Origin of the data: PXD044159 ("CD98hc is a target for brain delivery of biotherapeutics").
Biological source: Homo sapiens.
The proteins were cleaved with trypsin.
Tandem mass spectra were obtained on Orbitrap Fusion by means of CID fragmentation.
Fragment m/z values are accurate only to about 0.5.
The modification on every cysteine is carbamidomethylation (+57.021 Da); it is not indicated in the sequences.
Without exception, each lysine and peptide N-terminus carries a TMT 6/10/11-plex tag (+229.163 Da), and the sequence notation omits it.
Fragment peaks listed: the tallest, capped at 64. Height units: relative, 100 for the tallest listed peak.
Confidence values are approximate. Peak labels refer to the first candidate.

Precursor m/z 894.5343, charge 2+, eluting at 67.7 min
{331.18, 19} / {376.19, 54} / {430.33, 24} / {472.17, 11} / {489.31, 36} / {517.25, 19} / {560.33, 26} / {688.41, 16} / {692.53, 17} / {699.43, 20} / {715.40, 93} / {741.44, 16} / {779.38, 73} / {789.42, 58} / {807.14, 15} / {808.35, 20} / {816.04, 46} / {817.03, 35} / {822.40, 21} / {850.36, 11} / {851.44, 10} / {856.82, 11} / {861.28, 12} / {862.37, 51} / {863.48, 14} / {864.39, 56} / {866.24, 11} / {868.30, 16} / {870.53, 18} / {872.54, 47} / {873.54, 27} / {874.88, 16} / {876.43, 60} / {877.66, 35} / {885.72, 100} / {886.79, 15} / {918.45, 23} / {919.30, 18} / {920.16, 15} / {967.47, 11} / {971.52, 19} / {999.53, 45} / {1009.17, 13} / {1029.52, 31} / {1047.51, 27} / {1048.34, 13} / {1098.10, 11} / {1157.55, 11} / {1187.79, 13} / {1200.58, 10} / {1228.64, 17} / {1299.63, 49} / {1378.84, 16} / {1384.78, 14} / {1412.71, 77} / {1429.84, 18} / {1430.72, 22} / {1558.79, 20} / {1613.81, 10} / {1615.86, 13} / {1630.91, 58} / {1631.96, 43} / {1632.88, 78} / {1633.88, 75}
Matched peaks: 376.19 y1 +K, 489.31 y2 +L, 560.33 y3 +A, 688.41 y5 +GA, 789.42 y6 +T, 918.45 y7 +E, 1047.51 y8 +E, 1429.84 y11 +LLR, 715.40 y11++, 472.17 b2 +EL, 741.44 b4 +LR, 870.53 b5 +E, 999.53 b6 +E, 1157.55 b8 +TG, 1228.64 b9 +A, 1299.63 b10 +A, 1412.71 b11 +L, 331.18 a1, 971.52 a6, 1200.58 a9, 1384.78 a11, 885.72 precursor-H2O++, 1048.34 y8 isotope
Best match: ELLREETGAALK
Certainty: 0.99
PTMs: only the fixed ones
Formula: C73[13C]8H140N18[15N]2O24
Monoisotopic mass: 1787.0558 Da
Precursor mass error: -1.0 ppm
Share of listed intensity explained: 40%
Bonds covered: 10 of 11
Species: Homo sapiens
Order taken from the database: L3-R4